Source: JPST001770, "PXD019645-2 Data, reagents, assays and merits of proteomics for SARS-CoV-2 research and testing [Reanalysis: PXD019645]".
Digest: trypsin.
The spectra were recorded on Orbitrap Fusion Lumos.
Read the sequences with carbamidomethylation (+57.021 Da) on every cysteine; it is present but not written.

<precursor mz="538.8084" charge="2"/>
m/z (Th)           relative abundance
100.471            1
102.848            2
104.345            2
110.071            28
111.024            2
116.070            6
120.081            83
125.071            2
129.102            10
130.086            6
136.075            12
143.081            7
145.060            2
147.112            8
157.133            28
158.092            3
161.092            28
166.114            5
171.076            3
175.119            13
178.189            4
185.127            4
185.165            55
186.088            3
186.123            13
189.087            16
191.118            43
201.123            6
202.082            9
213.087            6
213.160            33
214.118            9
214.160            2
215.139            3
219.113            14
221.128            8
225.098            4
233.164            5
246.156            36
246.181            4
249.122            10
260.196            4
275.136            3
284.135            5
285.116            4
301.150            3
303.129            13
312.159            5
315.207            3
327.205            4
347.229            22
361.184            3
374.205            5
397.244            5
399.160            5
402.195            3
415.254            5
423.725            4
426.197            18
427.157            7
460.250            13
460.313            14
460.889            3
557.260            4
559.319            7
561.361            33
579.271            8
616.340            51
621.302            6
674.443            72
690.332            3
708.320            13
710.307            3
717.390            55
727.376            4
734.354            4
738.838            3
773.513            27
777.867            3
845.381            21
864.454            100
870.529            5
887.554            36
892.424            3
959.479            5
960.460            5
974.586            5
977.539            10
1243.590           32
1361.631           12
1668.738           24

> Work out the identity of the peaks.
- 175.12: y1 +R
- 246.16: y2 +A
- 361.18: y3 +D
- 460.25: y4 +V
- 559.32: y5 +V
- 616.34: y6 +G
- 717.39: y7 +T
- 864.45: y8 +F
- 977.54: y9 +L
- 213.16: b2 +VL
- 158.09: y1-NH3
- 423.73: y8-H2O++
- 185.17: a2
- 120.08: immonium F

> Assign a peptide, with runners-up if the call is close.
VLFTGVVDAR [near certain, 99%]

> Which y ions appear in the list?
y1, y2, y3, y4, y5, y6, y7, y8 and y9.

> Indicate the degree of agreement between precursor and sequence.
Against the calculated m/z of 538.8086, the error is -0.3 ppm.